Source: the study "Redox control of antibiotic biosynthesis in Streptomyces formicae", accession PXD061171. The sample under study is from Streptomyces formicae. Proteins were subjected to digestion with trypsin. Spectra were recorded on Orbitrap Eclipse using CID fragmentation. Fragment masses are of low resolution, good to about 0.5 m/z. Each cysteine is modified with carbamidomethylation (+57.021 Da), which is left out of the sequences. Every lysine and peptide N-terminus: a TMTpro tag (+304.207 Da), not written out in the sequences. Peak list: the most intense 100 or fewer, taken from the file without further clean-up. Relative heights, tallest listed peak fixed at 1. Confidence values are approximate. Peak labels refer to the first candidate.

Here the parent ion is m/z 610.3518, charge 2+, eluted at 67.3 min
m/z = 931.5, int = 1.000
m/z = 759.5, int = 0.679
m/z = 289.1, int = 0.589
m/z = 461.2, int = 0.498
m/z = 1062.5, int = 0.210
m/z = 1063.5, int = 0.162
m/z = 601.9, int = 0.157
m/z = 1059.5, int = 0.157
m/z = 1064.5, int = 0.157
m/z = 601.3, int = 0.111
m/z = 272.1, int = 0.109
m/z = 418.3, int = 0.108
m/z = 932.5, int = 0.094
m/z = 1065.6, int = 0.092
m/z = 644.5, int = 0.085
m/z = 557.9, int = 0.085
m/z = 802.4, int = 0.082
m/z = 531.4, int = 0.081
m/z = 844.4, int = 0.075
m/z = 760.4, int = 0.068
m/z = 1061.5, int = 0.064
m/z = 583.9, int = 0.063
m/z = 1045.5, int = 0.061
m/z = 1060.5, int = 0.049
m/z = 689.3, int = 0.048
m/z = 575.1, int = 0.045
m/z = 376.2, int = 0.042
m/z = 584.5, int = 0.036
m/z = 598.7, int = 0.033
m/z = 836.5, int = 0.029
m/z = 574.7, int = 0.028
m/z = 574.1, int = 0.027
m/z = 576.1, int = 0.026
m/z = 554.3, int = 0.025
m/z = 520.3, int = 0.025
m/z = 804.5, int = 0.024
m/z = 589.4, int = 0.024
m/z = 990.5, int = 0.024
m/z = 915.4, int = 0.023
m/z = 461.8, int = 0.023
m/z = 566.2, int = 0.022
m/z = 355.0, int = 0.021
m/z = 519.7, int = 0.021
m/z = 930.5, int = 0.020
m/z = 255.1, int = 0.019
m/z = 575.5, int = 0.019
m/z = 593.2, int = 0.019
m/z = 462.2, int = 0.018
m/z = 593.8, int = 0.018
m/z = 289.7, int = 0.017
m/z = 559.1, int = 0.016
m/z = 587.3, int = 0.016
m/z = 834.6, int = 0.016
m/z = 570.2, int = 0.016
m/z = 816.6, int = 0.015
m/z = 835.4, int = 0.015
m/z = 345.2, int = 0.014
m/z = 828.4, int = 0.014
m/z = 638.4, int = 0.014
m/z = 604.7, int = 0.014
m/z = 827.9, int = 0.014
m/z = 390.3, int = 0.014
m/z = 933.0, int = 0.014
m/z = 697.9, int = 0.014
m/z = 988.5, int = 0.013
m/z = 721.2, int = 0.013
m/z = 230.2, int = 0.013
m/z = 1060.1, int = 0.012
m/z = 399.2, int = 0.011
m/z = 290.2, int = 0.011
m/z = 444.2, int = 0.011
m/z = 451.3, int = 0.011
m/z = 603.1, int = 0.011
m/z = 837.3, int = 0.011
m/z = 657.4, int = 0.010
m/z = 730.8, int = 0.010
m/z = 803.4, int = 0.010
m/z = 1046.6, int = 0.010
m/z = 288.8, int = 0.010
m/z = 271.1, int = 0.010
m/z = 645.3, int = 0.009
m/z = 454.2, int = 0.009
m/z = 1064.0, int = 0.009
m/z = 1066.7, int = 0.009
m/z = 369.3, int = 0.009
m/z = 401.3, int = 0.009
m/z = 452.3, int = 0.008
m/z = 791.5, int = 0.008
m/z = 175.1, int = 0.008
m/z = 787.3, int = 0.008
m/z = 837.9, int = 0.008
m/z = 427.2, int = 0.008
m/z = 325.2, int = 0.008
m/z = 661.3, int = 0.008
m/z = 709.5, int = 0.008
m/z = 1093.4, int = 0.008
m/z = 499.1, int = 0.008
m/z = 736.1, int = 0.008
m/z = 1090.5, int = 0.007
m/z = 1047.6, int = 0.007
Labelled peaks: 289.1: y_2 +NR, 461.2: y_4 +GD, 689.3: y_6 +LD, 802.4: y_7 +L, 418.3: b_1 +L, 531.4: b_2 +L, 644.5: b_3 +L, 759.5: b_4 +D, 931.5: b_6 +GD, 1045.5: b_7 +N, 272.1: y_2-NH3, 601.3: p-H2O^2+, 645.3: b_3 isotope, 760.4: b_4 isotope, 803.4: y_7 isotope, 932.5: b_6 isotope, 1046.6: b_7 isotope
Interpretation: LLLDGDNR (0.99)
Modified residues: only the fixed ones | Precursor mass error: -0.2 ppm | Explained intensity: 60% | Bonds covered: 6 of 7 | Protein match: Choline dehydrogenase (KY5_7983c, A0A291QMQ5) | Location: 223-230